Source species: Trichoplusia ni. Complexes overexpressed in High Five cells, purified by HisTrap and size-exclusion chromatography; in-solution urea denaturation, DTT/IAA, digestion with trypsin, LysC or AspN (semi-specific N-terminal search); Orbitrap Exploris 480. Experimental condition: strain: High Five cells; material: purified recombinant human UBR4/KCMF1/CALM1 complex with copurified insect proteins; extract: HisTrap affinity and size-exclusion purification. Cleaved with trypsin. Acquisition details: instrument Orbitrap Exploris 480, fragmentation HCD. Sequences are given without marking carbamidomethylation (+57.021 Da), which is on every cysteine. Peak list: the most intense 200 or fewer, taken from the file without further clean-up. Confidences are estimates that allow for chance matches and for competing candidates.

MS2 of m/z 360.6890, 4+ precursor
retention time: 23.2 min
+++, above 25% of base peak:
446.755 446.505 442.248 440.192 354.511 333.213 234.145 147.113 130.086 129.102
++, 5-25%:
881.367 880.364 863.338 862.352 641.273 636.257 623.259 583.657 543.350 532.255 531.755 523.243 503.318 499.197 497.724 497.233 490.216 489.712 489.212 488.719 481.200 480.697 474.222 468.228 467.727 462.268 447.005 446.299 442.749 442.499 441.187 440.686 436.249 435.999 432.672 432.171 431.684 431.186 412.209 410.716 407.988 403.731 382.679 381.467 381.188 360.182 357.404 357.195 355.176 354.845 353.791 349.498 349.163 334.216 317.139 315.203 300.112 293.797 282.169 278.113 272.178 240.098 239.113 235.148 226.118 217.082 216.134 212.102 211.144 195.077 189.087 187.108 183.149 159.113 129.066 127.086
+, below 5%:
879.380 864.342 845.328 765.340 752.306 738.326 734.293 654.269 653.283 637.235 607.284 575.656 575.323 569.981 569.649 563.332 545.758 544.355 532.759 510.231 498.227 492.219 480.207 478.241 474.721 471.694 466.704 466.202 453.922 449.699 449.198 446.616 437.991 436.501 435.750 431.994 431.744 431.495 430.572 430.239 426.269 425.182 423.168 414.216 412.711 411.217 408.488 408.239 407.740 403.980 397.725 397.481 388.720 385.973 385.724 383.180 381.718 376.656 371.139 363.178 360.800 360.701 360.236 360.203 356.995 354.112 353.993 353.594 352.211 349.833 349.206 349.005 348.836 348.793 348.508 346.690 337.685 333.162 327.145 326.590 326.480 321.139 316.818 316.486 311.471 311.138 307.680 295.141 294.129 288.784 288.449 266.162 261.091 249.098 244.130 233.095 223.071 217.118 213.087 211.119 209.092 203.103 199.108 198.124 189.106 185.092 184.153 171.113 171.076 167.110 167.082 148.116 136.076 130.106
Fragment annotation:
y(1): 147.113
y(2): 234.145
y(3): 333.213
y(3)^2: 167.110
y(4): 446.299
y(5): 543.350
y(5)^2: 272.178
y(8)^2: 462.268
b(5): 654.269
b(7)^2: 449.198
b(8)^2: 497.724
y(1)-H2O: 129.102
y(1)-NH3: 130.086
y(2)-H2O: 216.134
y(2)-NH3: 217.118
y(3)-H2O: 315.203
b(2)-H2O: 239.113
b(2)-NH3: 240.098
b(3)-NH3: 371.139
b(4)-H2O: 499.197
b(5)-H2O: 636.257
b(5)-NH3: 637.235
b(6)-NH3: 765.340
b(6)-H2O^2: 382.679
b(7)-H2O: 879.380
b(7)-NH3: 880.364
b(7)-H2O^2: 440.192
b(7)-NH3^2: 440.686
b(8)-H2O^2: 488.719
b(8)-NH3^2: 489.212
b(9)-NH3^2: 545.758
int. VS-CO: 159.113
int. PI-CO: 183.149
int. DP-CO: 185.092
int. VS: 187.108
int. PI: 211.144
int. DP: 213.087
int. ME-CO: 233.095
int. KD: 244.130
int. ME: 261.091
int. HK: 266.162
int. HKD: 381.188
int. HKDP: 478.241
int. EHKD: 510.231
y(1)-H2O isotope: 130.106
y(1) isotope: 148.116
int. PI-CO isotope: 184.153
y(2) isotope: 235.148
y(3) isotope: 334.216
b(6)-H2O^2 isotope: 383.180
b(7)-NH3^2 isotope: 441.187
b(7)^2 isotope: 449.699
b(8)-NH3^2 isotope: 489.712
b(8)-NH3^2 2nd isotope: 490.216
b(8)^2 isotope: 498.227
y(5) isotope: 544.355
b(7)-NH3 isotope: 881.367
First choice: QQMEHKDPIVSK, 0.99
Mods: none | Calculated mass: 1438.7238 Da | Mass error: +2.1 ppm | Matched intensity: 45% | Cleavages seen: 7 of 11 | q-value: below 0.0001 | Source protein: High mobility group protein 20A (LOC113499039, A0A7E5W3G0) | Organism: Trichoplusia ni | Observed mass: 1438.727 Da | Order taken from the database: Q1-E4, K6-D7